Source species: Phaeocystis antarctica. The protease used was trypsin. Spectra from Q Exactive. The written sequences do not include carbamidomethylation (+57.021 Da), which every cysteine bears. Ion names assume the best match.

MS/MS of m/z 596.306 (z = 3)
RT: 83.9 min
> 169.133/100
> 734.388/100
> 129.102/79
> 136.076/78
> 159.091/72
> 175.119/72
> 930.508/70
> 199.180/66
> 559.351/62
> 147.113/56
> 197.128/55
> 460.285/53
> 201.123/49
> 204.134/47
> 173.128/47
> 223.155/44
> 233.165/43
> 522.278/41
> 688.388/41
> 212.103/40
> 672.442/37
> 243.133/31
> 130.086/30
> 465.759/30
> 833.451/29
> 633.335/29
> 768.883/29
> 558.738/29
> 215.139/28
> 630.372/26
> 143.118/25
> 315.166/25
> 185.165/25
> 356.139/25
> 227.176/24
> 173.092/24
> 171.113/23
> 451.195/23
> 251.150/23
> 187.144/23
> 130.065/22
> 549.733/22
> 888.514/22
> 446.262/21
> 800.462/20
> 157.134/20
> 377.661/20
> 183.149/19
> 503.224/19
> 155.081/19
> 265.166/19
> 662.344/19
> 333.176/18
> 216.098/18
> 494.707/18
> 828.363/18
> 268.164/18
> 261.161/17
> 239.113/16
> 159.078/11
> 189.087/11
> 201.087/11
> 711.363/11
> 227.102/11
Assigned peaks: 147.113 y1, 204.134 y2, 333.176 y3, 446.262 y4, 688.388 y6, 356.139 b3, 828.363 b9, 129.102 y1-H2O, 130.086 y1-NH3, 315.166 y3-H2O
Likeliest peptide: MSHISTGGGASLELLEGK
Assignment confidence: 0.99
PTMs: none | Formula: C75H127N21O27S | Calculated mass: 1785.8931 Da | Explained intensity: 17% | Bonds covered: 7 of 17 | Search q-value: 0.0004 | Protein's organism: Phaeocystis antarctica | Precursor neutral mass: 1785.896 Da